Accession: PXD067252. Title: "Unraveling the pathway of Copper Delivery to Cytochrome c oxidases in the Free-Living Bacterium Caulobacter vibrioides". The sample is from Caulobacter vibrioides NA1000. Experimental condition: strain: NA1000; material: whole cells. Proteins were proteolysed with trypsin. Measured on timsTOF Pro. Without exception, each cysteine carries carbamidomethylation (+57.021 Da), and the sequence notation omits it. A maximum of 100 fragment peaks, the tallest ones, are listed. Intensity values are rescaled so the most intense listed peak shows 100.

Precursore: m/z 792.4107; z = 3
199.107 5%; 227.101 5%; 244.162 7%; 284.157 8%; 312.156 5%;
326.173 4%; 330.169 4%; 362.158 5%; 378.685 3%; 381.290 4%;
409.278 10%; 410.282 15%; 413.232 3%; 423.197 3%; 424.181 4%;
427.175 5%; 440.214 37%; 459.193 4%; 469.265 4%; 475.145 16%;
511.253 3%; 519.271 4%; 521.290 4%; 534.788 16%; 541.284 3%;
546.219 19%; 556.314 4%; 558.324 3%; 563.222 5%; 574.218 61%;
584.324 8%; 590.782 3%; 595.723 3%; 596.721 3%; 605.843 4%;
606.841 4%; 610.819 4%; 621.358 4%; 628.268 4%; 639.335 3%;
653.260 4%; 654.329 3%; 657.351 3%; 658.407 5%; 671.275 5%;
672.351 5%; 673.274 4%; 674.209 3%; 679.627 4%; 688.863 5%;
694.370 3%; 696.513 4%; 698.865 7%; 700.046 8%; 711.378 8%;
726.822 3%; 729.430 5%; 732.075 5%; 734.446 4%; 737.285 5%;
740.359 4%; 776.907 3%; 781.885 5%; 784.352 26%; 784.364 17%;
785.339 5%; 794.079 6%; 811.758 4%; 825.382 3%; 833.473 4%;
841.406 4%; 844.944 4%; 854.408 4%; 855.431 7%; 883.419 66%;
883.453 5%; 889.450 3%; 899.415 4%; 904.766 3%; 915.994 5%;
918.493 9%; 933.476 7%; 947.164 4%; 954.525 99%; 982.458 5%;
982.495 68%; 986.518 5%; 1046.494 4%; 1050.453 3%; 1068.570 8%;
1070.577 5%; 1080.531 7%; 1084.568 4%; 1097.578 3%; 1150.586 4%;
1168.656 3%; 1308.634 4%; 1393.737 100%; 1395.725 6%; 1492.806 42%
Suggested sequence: M(ox)DPDVPLVVPEVNPEAVNSLPK - possible, 50%; alternatively M(ox)DPDVPLVVPEVNPEAVNSIPK - possible, 50%
Fragment matches for the leading candidate:
- internal PE-CO, 199.107
- internal PE, 227.101
- y2, 244.162
- internal PDV, 312.156
- internal VPE, 326.173
- internal VPLV, 409.278
- internal PEVN, 440.214
- b4, 475.145
- internal PEAVN, 511.253
- y10 2+, 534.788
- a5, 546.219
- y5, 558.324
- b5, 574.218
- y11 2+, 584.324
- internal PDVPLV, 621.358
- b6-H2O, 653.260
- b6, 671.275
- y13-NH3 2+, 688.863
- b7, 784.352
- a8, 855.431
- b8, 883.419
- b9-CH4SO, 918.493
- y9, 954.525
- b9, 982.495
- y10, 1068.570
- y13, 1393.737
- y14, 1492.806